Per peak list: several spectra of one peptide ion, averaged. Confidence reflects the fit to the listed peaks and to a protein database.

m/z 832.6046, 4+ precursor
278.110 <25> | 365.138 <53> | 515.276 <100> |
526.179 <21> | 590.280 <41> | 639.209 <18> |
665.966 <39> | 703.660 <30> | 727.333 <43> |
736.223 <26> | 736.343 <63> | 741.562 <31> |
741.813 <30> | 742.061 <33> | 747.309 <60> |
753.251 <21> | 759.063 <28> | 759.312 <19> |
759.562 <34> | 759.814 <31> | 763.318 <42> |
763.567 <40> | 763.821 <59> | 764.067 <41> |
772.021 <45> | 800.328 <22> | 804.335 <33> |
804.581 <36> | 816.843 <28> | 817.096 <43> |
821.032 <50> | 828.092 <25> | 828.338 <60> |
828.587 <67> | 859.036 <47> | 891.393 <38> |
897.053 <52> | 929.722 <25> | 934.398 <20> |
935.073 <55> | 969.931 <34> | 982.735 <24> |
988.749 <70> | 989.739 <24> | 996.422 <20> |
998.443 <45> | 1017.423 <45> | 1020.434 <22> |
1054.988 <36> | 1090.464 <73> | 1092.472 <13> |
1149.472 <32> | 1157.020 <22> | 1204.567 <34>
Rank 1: GGYSC(+57.02)NNDM(+15.99)GFLGSAGHDPLFYSHHSNVDR 90%
Formula: C141H199N43O48S2
Monoisotopic mass: 3326.3894 Da
Matched intensity: 51%
Backbone bonds with an ion: 12 of 29
Residues whose order the peaks leave open: G1-Y3, D8-M9, G10-F11, S14-D18, P19-H24, S26-R30
Peaks accounted for:
b3 278.11
b4 365.14
y5 590.28
b6 639.21
y18^3 665.97
y19^3 703.66
y6 727.33
b7-17 736.22
y12^2 736.34
b7 753.25
y27^4 763.32
y27^4 iso1 763.57
y27^4 iso2 763.82
y27^4 iso3 764.07
p-18^4 828.09
p-17^4 828.34
p-17^4 iso1 828.59
y23^3 859.04
y24^3 897.05
y8-17 934.40
y25^3 935.07
y17^2 969.93
y18^2 998.44
y27^3 1017.42
y19^2 1054.99
y21^2 1157.02

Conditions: Sample source (organism): Zea mays. Precursor fragmentation: CID.